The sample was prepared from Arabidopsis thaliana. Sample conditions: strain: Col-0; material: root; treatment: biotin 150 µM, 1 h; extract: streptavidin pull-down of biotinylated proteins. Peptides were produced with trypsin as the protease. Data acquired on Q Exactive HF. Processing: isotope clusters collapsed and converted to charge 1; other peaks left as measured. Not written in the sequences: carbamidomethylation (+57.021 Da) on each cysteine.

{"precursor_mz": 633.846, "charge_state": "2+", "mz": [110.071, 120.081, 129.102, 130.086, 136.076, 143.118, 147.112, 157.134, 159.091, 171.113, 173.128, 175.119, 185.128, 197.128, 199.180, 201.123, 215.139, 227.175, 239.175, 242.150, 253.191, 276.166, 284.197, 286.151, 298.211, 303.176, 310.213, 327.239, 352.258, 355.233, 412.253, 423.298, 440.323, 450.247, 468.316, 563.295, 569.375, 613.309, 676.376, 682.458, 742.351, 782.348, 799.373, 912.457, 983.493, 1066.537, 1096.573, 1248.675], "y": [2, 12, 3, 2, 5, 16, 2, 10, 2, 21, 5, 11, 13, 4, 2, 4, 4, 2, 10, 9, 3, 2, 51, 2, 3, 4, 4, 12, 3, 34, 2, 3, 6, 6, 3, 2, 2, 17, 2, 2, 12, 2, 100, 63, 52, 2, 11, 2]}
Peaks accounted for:
ion	m/z
Imm-F	120.081
Imm-Y	136.076
a2+	143.118
int(LA-CO)	157.134
b2+	171.113
y1+	175.119
int(LA)	185.128
int(LL-CO)	199.180
int(LL)	227.175
int(ALG)	242.150
b3+	284.197
y2-NH3+	286.151
int(LLA)	298.211
y2+	303.176
a4+	327.239
b4+	355.233
a5+	440.323
y3+	450.247
b5+	468.316
y4+	613.309
y5+	742.351
y6-NH3+	782.348
y6+	799.373
y7+	912.457
y8+	983.493
y9+	1096.573
ID: GLLALGEYFQR, very high
Elemental formula: C59H91N15O16
Calculated monoisotopic mass: 1265.6768 Da
Share of listed intensity explained: 88%
Backbone bonds with an ion: 9 of 10
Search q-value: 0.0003
Order not shown by the fragments: G1-L2